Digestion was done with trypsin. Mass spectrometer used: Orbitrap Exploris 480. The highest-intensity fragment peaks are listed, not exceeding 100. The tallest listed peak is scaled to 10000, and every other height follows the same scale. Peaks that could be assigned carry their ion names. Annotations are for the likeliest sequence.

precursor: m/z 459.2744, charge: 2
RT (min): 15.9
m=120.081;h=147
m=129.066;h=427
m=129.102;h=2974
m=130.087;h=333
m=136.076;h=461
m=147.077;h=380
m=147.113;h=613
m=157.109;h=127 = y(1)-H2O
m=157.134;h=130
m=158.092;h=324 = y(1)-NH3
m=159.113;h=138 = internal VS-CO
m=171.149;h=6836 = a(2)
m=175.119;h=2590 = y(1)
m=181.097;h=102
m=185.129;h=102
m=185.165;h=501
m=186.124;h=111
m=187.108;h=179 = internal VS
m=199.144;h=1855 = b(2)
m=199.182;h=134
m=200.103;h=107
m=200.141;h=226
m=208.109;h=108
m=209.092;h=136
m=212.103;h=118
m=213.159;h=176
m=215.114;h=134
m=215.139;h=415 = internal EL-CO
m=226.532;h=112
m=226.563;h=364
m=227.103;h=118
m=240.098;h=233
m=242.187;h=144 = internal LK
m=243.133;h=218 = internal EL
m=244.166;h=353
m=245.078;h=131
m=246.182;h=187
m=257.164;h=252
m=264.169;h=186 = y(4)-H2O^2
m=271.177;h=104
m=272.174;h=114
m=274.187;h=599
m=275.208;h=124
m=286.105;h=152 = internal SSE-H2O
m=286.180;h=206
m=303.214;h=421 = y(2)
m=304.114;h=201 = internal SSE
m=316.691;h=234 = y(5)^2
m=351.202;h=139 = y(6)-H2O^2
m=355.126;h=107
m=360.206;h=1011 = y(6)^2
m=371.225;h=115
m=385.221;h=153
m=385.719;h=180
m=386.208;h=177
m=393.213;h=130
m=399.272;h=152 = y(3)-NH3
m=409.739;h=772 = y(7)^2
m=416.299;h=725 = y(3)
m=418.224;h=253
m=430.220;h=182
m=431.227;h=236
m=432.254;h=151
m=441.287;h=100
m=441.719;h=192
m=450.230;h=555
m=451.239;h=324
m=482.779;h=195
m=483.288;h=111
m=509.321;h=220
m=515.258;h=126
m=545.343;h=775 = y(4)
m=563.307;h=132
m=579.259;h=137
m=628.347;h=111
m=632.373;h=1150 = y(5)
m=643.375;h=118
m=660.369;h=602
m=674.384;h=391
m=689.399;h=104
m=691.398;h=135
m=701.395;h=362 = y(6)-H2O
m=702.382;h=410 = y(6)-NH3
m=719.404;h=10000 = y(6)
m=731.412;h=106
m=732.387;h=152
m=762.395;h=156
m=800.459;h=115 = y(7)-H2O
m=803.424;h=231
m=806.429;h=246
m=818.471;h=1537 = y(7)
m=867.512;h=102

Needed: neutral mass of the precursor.
916.534 Da; that is (m/z − 1.00728) times 2.

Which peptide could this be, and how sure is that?
VVSSELKR (secure, 99%)